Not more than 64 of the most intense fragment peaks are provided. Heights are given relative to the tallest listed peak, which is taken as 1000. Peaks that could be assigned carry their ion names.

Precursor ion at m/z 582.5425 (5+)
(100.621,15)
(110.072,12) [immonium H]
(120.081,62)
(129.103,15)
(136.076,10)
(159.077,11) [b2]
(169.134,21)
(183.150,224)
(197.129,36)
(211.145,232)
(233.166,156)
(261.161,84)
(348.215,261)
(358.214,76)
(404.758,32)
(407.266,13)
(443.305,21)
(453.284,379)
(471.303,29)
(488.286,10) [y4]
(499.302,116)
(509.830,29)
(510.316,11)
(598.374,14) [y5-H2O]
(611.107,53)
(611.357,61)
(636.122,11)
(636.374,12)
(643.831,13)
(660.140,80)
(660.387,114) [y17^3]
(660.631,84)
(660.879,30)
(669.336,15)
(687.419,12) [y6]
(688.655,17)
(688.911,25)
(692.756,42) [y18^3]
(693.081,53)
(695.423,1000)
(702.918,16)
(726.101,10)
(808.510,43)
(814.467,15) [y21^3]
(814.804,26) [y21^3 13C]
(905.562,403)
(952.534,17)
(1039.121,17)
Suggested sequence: TGIPVHEVPLEEALKREPLLAKEALR (60%)
Looks chimeric with: FLPLPVPQVR (2+, m/z 583.36): b2 261.161, b3 358.214, y4 499.302, y6 695.423, y7 808.510, y8 905.562

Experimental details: Origin (species): Acididesulfobacillus acetoxydans. The sample: strain: DSM 29876; material: cells; medium: anoxic basal medium with glycerol and yeast extract; time: mid-exponential phase; treatment: sulfate as electron acceptor (20 mM sulfate). The protease used was trypsin. Spectra were acquired by HCD fragmentation; the instrument was Orbitrap Exploris 480.